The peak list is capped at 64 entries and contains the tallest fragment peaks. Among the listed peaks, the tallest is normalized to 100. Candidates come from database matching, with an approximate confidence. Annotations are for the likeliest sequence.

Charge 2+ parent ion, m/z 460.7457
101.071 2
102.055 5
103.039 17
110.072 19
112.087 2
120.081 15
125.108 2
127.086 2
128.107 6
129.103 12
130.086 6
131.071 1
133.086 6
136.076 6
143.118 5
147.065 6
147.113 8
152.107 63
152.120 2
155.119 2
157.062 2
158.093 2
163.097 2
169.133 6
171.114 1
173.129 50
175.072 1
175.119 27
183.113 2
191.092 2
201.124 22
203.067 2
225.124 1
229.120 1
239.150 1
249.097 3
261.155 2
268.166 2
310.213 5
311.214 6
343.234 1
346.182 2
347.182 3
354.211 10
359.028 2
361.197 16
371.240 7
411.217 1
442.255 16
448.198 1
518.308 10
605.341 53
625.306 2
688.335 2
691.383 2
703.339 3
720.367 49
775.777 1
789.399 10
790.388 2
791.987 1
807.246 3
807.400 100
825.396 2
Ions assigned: imm. R-NH3 = 112.087 | imm. F = 120.081 | y1-NH3 = 158.093 | a2 = 173.129 | int SD-CO = 175.072 | y1 = 175.119 | b2-H2O = 183.113 | b2 = 201.124 | int SD = 203.067 | y2-NH3 = 354.211 | y2 = 371.240 | y3 = 518.308 | y4 = 605.341 | y5-NH3 = 703.339 | y5 = 720.367 | y6 = 807.400
Interpretation: ISDSFK(cr)R
Match confidence: 99%
Modified residues: crotonylation on K6
Calculated monoisotopic mass: 919.4763 Da
Error: +0.6 ppm
Explained intensity: 57%
Bonds covered: 6 of 6
Protein's organism: Escherichia coli
Precursor neutral mass: 919.477 Da
Residues whose order the peaks leave open: none

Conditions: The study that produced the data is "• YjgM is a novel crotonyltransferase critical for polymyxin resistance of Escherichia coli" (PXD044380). Organism of origin: Escherichia coli. The study asks whether lysine crotonylation occurs in Escherichia coli and how the crotonyltransferase YjgM affects polymyxin resistance through crotonylation of PmrA. Crotonylated peptides were enriched from whole-cell protein digests and analysed by LC-MS/MS. Only one wild-type run is deposited here. Protein digestion was performed with trypsin. Fragmentation: HCD; instrument: Q Exactive.